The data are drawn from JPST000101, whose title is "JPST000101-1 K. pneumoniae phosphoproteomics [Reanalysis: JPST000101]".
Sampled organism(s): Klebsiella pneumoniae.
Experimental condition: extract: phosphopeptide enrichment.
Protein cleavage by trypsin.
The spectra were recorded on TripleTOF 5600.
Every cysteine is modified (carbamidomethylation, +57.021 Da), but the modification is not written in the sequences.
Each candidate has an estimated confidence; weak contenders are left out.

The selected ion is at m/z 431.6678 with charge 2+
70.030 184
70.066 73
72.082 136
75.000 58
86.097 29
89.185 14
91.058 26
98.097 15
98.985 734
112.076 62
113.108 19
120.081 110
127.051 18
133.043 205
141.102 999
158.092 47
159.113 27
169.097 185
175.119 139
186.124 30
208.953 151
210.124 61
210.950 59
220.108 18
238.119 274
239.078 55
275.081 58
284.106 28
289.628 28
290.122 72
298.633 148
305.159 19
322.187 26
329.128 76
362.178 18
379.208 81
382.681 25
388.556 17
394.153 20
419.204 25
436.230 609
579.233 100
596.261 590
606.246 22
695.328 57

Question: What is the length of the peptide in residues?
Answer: Residue count: 7.

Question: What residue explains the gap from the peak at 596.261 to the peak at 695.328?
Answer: The interval measures 99.067 and matches valine (V), residue mass 99.068.

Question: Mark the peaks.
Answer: {"imm(V)": 72.082, "imm(F)": 120.081, "imm(C(cam))": 133.043, "y1-NH3+": 158.092, "b2-H3PO4+": 169.097, "y1+": 175.119, "a2+": 239.078, "internal-CGG": 275.081, "y5-NH3++": 290.122, "y5++": 298.633, "y2-NH3+": 305.159, "y2+": 322.187, "b3-H3PO4+": 329.128, "y3-NH3+": 362.178, "y3+": 379.208, "parent-H3PO4++": 382.681, "y4-NH3+": 419.204, "y4+": 436.230, "y5-NH3+": 579.233, "y5+": 596.261, "y6+": 695.328}

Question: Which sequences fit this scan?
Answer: S(+79.97)VCGGFR (0.99)

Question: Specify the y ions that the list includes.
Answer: y1, y2, y3, y4, y5 and y6.

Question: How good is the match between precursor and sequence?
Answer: The m/z should be 431.6675 in theory, so the error is +0.7 ppm.

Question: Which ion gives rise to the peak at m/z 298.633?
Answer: m/z 298.633, ion y5++, the last 5 residues (CGGFR), charge 2+.